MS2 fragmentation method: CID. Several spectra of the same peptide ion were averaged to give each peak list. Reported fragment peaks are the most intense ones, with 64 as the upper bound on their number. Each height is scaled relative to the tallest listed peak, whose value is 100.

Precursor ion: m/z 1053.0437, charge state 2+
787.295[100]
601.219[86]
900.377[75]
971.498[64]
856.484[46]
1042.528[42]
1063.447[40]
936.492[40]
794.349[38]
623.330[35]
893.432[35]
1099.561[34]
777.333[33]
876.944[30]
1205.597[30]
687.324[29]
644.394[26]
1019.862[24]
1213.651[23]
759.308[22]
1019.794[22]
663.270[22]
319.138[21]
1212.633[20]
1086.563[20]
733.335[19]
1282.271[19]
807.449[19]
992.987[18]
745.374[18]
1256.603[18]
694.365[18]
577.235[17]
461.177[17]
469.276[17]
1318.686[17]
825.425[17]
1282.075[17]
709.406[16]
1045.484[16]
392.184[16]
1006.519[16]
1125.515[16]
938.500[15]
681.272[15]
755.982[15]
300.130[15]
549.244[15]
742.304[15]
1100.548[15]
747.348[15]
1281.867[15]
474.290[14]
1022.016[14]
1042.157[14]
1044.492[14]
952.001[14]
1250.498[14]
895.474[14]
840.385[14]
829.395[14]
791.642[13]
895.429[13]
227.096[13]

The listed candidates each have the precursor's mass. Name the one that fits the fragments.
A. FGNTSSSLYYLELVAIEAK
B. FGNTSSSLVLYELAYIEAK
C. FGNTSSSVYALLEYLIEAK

Selected: B, FGNTSSSLVLYELAYIEAK. Matched b and y ion counts: 3 for A, 11 for B and 2 for C.

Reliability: firm
Interpreted peaks: 319.14: b3+; 623.33: y5+; 663.27: b7-H2O+; 681.27: b7+; 694.37: y6+; 777.33: b8-NH3+; 794.35: b8+; 807.45: y7+; 893.43: b9+; 936.49: y8+; 1006.52: b10+; 1099.56: y9+; 1100.55: y9+ isotope; 1212.63: y10+; 1213.65: y10+ isotope